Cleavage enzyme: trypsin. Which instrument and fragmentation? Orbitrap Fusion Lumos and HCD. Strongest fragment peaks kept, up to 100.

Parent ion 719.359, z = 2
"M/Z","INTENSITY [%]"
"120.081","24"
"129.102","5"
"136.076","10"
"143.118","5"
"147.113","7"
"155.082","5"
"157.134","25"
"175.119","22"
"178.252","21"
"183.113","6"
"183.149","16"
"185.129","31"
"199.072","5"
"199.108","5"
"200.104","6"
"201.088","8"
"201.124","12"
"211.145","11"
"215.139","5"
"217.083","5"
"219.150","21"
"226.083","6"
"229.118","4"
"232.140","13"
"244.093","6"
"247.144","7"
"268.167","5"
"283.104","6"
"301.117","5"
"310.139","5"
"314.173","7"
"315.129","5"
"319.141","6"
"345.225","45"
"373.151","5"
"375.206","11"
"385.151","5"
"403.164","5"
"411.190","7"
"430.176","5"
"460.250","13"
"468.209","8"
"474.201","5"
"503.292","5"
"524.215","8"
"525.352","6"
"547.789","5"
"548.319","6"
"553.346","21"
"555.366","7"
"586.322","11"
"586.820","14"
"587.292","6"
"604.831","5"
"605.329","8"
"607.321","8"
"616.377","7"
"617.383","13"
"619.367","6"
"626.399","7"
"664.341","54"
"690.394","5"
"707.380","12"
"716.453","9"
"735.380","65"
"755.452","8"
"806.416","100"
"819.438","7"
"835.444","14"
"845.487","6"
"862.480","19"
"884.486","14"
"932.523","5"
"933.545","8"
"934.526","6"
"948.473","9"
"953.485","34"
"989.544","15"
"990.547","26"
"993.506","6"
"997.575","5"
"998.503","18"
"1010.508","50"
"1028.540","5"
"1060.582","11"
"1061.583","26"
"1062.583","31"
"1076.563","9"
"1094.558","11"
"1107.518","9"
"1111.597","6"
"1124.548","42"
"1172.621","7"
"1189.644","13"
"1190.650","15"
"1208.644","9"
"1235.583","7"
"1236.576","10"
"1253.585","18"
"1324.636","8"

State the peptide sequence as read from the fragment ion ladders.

Precursor m/z 719.359 at 2+ works out to 1436.703 Da neutral mass.

From a start of water plus a proton (19.018), the y ions read from the C-terminal end:
y1 175.119: +156.101 = R
y2 232.140: +57.021 = G
y3 345.225: +113.085 = L/I
y4 460.250: +115.025 = D
y5 607.321: +147.071 = F
y6 664.341: +57.020 = G
y7 735.380: +71.039 = A
y8 806.416: +71.036 = A
y9 953.485: +147.069 = F
y10 1010.508: +57.023 = G
y11 1124.548: +114.040 = N
y12 1253.585: +129.037 = E
y13 1324.636: +71.051 = A
Step from the final y ion to the whole peptide (MH+): 113.07 = L/I

The b ladder begins at 1.007 (a proton) and is read from the N-terminus:
b2 185.129: +184.122 = a gap that fits A + L/I (order open)
b3 314.173: +129.044 = E

Record: peptide LAENGFAAGFDLGR, matched; mass 1436.705 Da, calculated. These steps cannot tell L from I.

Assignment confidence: very high, 99%
Assignments:
- y1, 175.119
- y2, 232.140
- y3, 345.225
- y4, 460.250
- y5, 607.321
- y6, 664.341
- y7, 735.380
- y8, 806.416
- y9, 953.485
- y10, 1010.508
- y11, 1124.548
- y12, 1253.585
- y13, 1324.636
- b2, 185.129
- b3, 314.173
- y11-17, 1107.518
- y12-18, 1235.583
- y12-17, 1236.576
- b4-17, 411.190
- b5-17, 468.209
- a2, 157.134
- AAG internal, 200.104
- AE internal, 201.088
- DL-28 internal, 201.124
- EN-18 internal, 226.083
- DL internal, 229.118
- EN internal, 244.093
- ENG-18 internal, 283.104
- ENG internal, 301.117
- AEN internal, 315.129
- NGF internal, 319.141
- imm(F), 120.081
Probably mixed in: RPVTVPPDMTIEEAALLM[+15.9949]R [z=3] - y4 548.319, b5 553.346, y6 690.394, y7 819.438, b8 862.480